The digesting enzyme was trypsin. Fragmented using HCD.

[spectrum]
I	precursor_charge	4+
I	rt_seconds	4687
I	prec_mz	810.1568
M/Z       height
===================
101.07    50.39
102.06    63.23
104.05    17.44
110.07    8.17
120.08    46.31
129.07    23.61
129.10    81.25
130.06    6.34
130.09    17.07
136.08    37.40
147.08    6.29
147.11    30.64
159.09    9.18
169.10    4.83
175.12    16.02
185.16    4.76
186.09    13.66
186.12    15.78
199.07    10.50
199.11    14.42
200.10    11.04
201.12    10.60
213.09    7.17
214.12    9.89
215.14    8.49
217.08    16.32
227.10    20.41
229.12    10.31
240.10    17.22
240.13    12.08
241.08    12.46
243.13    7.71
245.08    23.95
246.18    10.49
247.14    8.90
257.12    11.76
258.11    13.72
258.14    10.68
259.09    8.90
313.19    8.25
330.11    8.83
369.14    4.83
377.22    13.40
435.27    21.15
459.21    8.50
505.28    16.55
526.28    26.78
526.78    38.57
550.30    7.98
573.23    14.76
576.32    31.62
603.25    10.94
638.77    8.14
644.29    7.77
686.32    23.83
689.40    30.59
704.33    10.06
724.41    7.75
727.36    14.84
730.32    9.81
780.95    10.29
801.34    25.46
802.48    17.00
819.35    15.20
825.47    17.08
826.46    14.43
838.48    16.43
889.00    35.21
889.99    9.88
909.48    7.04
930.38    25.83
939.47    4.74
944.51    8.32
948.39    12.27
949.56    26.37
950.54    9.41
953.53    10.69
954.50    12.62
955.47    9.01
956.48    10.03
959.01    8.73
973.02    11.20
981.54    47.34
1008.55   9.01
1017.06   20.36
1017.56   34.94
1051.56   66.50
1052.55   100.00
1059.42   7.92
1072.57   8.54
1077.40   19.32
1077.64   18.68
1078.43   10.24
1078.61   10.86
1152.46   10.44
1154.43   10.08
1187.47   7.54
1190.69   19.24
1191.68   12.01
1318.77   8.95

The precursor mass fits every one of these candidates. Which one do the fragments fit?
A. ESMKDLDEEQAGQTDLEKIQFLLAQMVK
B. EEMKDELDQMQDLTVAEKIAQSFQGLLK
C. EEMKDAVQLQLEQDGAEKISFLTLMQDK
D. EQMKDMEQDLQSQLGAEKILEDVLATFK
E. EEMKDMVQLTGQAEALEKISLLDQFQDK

(A)
The matched b and y ions number 22 for A, 2 for B, 2 for C, 2 for D and 3 for E.

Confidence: near certain
Peak identities: Q immonium (101.07) | a1 (102.06) | M immonium (104.05) | F immonium (120.08) | int AG (129.07) | y1-H2O (129.10) | y1-NH3 (130.09) | y1 (147.11) | int GQ (186.09) | b2-H2O (199.07) | int QA (200.10) | int DL-CO (201.12) | int LE-CO (215.14) | b2 (217.08) | int DL (229.12) | int EQ-H2O (240.10) | int EK-H2O (240.13) | int EE-H2O (241.08) | int LE (243.13) | int DE (245.08) | y2 (246.18) | int QAG (257.12) | int EQ (258.11) | int EK (258.14) | int EE (259.09) | int LAQ (313.19) | b3-H2O (330.11) | y3 (377.22) | y4 (505.28) | b5-H2O (573.23) | y5 (576.32) | b10²⁺ (603.25) | b11²⁺ (638.77) | b6-H2O (686.32) | y6 (689.40) | b6 (704.33) | y12²⁺ (724.41) | y13²⁺ (780.95) | b7-H2O (801.34) | y7 (802.48) | b7 (819.35) | y14²⁺ (838.48) | y15²⁺ (889.00) | b8-H2O (930.38) | y16-NH3²⁺ (944.51) | b8 (948.39) | y8 (949.56) | y17-NH3²⁺ (973.02) | y17²⁺ (981.54) | y18-NH3²⁺ (1008.55) | y18²⁺ (1017.06) | y18²⁺ iso1 (1017.56) | b9-H2O (1059.42) | y19-NH3²⁺ (1072.57) | b10-H2O (1187.47) | y10 (1190.69) | y11 (1318.77)